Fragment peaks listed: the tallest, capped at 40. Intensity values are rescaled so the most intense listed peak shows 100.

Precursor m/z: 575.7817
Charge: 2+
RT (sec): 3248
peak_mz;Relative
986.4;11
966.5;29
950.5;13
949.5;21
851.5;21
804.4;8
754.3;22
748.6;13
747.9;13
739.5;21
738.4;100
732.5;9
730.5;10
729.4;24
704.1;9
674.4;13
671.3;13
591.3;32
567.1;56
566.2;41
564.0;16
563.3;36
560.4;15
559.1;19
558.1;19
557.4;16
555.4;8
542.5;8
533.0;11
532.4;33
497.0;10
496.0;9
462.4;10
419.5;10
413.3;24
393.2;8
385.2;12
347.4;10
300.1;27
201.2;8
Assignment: SPDLFEDSLK (confidence 99%)
Mods: none
Chemical formula: C51H79N11O19
Error: -5.7 ppm
Share of listed intensity explained: 56%
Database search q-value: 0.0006
Observed mass: 1149.549 Da
Order not shown by the fragments: S8-K10
Annotation: {"b3": 300.1, "y3": 347.4, "a4": 385.2, "b4": 413.3, "y4": 462.4, "y9++": 532.4, "b5": 560.4, "precursor-H2O++": 567.1, "y5": 591.3, "b6-H2O": 671.3, "y6": 738.4, "y6 isotope": 739.5, "b7": 804.4, "y7": 851.5, "y8-NH3": 949.5, "y8-NH3 isotope": 950.5, "y8": 966.5}

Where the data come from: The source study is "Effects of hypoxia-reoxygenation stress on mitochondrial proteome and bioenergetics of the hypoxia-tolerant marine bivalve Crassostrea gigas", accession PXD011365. Biological source: Magallana gigas. Conditions of this sample: material: gill mitochondria. The protease here was trypsin. Note that fragmentation was by CID. The fragment scans are low resolution (about ±0.5 m/z).